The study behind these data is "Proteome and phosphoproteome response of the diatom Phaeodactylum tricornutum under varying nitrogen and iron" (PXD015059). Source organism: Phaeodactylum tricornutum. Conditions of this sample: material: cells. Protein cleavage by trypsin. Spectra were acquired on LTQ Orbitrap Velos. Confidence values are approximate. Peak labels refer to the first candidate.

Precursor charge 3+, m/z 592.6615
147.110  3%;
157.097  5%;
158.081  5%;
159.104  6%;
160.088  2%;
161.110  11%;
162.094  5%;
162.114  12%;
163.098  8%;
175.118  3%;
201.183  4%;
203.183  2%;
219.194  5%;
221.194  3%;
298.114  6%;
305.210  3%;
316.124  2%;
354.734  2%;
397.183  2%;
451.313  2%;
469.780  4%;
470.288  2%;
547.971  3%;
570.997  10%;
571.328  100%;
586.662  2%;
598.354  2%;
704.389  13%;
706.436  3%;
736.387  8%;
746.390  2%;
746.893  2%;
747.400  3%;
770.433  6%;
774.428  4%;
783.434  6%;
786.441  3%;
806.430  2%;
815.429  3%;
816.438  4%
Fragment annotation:
- y1, 175.12
- intact tag, 305.21
- y3++, 354.73
- y5++, 469.78
- parent-CH4SO+++, 571.33
- parent-H2O+++, 586.66
- b5-CH4SO, 774.43
Suggested sequence: (itraq8)-GM(ox)LSETETK(itraq8)R (prob. 90%)
Elemental formula: C60[13C]14H130N20[15N]2O25S; Share of listed intensity explained: 43%; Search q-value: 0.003; Species: Phaeodactylum tricornutum